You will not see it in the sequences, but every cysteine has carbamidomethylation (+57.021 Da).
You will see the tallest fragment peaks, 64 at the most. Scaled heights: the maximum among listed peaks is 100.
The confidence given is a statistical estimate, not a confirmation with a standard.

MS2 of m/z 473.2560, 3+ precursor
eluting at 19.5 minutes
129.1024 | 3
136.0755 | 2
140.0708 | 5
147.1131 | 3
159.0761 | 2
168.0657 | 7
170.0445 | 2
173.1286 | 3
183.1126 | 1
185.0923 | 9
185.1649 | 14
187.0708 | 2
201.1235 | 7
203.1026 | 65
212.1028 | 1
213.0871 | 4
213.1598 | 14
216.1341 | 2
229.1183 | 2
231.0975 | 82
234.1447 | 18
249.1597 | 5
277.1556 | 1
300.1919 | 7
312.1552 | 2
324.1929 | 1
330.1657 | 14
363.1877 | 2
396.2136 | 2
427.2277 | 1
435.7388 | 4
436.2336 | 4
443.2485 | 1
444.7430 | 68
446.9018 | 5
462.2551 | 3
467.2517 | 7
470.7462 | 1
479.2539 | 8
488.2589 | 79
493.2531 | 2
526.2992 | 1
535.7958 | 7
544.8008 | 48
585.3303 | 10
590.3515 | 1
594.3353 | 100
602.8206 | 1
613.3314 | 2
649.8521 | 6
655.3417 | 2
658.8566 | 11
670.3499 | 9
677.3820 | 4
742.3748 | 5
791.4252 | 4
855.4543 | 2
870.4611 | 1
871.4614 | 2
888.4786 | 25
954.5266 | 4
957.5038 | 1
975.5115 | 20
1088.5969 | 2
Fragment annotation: y1-H2O (129.1024), y1 (147.1131), internal LS-CO (173.1286), internal LS-H2O (183.1126), internal SP (185.0923), internal VL-CO (185.1649), internal LS (201.1235), a2 (203.1026), internal PN (212.1028), b2-H2O (213.0871), internal VL (213.1598), y2-H2O (216.1341), internal EV (229.1183), b2 (231.0975), y2 (234.1447), internal VLS (300.1919), b3-H2O (312.1552), b3 (330.1657), y3 (363.1877), y7(2+) (396.2136), internal PNSK (427.2277), y8-H2O(2+) (435.7388), y8-NH3(2+) (436.2336), b4 (443.2485), y8(2+) (444.7430), y4 (462.2551), p-H2O(3+) (467.2517), y9-H2O(2+) (479.2539), y9(2+) (488.2589), internal PNSKV (526.2992), y10-H2O(2+) (535.7958), y10(2+) (544.8008), y11-H2O(2+) (585.3303), y5 (590.3515), y11(2+) (594.3353), y12-H2O(2+) (649.8521), internal PNSKVE (655.3417), y12(2+) (658.8566), y6 (677.3820), y7 (791.4252), y8-H2O (870.4611), y8 (888.4786), y9-H2O (957.5038), y9 (975.5115), y10 (1088.5969)
Possible sequences:
* TEVLSPNSKVESK, probability 99%
Residues the ladder does not order: none

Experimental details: Fragmented using HCD. No biological sample was used; the peptides were synthesised.